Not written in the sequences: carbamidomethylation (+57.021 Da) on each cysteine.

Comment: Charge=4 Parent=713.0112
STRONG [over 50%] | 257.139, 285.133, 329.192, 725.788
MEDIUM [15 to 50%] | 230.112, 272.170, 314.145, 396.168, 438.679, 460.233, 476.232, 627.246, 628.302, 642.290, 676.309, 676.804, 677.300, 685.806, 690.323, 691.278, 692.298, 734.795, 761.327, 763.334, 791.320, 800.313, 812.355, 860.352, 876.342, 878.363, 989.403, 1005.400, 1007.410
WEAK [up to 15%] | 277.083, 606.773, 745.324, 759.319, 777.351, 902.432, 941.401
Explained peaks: [(272.170, "y2"), (329.192, "y3"), (476.232, "y4"), (692.298, "y6"), (285.133, "b2"), (627.246, "b11^2"), (691.278, "b13^2"), (734.795, "b14^2"), (800.313, "b15^2"), (628.302, "y6-CH4SO"), (761.327, "y7-H3PO4"), (876.342, "y8-H3PO4"), (438.679, "y8-H3PO4^2"), (396.168, "b3-H2O"), (606.773, "b12-H3PO4^2"), (642.290, "b13-H3PO4^2"), (685.806, "b14-H3PO4^2"), (725.788, "b14-H2O^2"), (257.139, "a2"), (277.083, "int M(ox)E")]
Best candidate: HFESTGRAS(ph)AEGASMM(ox)EDS(ph)SEM(ox)GPR (0.40); or HFES(ph)TGRASAEGASMM(ox)EDS(ph)SEM(ox)GPR (0.30); or HFEST(ph)GRASAEGASM(ox)MEDS(ph)SEM(ox)GPR (0.10); or HFEST(ph)GRASAEGASMM(ox)EDS(ph)SEM(ox)GPR (0.10)

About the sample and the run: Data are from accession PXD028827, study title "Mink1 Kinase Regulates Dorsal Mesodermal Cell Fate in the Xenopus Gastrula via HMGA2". This one is from Xenopus tropicalis. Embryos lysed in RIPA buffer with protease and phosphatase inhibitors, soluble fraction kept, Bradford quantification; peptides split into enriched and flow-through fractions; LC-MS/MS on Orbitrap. Experimental condition: material: whole embryo lysate, soluble fraction; genotype: mink1 crispant; treatment: Cas9 with mink1 sgRNA injection; time: stage 12. These spectra were measured on LTQ Orbitrap Elite.